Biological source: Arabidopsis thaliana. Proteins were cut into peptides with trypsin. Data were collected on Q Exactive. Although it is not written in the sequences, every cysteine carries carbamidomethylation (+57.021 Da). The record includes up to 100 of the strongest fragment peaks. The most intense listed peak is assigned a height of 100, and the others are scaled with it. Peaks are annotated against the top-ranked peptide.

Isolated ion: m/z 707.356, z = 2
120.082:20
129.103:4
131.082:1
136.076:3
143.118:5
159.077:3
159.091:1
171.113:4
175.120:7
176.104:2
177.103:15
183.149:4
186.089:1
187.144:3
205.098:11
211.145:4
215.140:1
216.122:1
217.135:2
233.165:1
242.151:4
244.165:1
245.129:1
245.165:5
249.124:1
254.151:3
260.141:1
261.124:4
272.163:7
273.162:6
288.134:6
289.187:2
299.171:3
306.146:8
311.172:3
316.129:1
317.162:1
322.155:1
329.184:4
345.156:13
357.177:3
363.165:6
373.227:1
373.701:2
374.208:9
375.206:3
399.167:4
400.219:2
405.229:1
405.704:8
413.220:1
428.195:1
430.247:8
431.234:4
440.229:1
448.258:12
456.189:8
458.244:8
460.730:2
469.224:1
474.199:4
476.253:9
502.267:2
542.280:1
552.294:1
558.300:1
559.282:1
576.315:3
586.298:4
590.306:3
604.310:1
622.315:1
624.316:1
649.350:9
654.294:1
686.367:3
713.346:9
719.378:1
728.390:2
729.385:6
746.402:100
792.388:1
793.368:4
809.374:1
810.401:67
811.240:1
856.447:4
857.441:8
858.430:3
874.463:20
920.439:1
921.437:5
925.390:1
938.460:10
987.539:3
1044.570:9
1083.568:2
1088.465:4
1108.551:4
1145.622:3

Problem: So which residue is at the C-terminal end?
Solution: Arginine, symbol R.

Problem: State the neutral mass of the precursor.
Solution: M = (m/z − 1.00728) × 2 = 1412.697 Da.

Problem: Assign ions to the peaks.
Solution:
ion	m/z
y1 +R	175.12
y2 +M[Oxidation]	322.16
y3 +F	469.22
y5 +PF	713.35
y6 +P	810.40
y6(2+)	405.70
y7 +Q	938.46
b2 +GF	205.10
b3 +T	306.15
b4 +G	363.17
b5 +L	476.25
b6 +Q	604.31
y3-CH4SO	405.23
y4-CH4SO	552.29
y5-CH4SO	649.35
y6-CH4SO	746.40
y6-NH3	793.37
y7-CH4SO	874.46
y7-NH3	921.44
y8-CH4SO	987.54
y9-CH4SO	1044.57
y10-CH4SO	1145.62
b3-H2O	288.13
b4-H2O	345.16
b5-H2O	458.24
b6-H2O	586.30
a2	177.10
a5	448.26
a6	576.32
internal-TGL-H2O	254.15
internal-TGL	272.16
internal-GLQ	299.17
internal-TGLQ	400.22
Imm-F	120.08

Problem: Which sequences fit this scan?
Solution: GFTGLQPPFFM[Oxidation]R
How sure: 0.99

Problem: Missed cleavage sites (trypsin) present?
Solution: None were missed.

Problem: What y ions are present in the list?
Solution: y1, y2, y3, y5, y6 and y7.